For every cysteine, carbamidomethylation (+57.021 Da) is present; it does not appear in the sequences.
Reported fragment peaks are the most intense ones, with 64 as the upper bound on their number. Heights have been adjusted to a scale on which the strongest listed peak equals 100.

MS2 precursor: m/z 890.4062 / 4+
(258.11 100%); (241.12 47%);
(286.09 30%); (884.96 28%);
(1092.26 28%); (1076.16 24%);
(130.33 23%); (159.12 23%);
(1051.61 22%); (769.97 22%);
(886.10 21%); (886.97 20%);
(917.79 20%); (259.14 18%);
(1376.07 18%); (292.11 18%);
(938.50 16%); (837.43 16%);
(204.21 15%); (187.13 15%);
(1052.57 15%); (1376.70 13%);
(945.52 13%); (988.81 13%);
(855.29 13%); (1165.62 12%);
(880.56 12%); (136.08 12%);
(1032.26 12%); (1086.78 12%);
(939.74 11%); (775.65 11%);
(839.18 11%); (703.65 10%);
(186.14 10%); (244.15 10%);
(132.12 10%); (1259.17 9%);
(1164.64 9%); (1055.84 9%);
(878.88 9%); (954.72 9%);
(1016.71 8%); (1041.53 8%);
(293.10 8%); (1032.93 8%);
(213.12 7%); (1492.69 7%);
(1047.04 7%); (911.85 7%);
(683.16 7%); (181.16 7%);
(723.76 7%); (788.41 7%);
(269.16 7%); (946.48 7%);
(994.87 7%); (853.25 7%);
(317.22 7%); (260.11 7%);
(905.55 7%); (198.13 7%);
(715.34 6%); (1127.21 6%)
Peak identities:
mz,ion
204.21,y2 +GK
837.43,y7
938.50,y8 +T
1051.61,y9 +L
1164.64,y10 +I
769.97,y13++ +NEM
855.29,y15++ +GI
1376.07,y23++
994.87,y25+++ +MT
1092.26,y27+++ +YQ
286.09,b2 +WV
954.72,b15++
186.14,y2-H2O
187.13,y2-NH3
269.16,b2-NH3
258.11,a2
136.08,imm Y
159.12,imm W
1052.57,y9 M+1
Match: WVYQMTPHDEWDFDGINEMILTDQKFDGK
How sure: almost certain
Modified residues: none
Share of listed intensity explained: 42%
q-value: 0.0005

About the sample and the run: Species sampled: Methylorubrum extorquens PA1. Recorded for this sample: strain: PA1; material: bacterial cells; setting: in planta (Arabidopsis thaliana phyllosphere). The digestion used trypsin. Note that the data were acquired on Orbitrap Fusion with HCD fragmentation. MS2 resolution: low (0.5 m/z tolerance).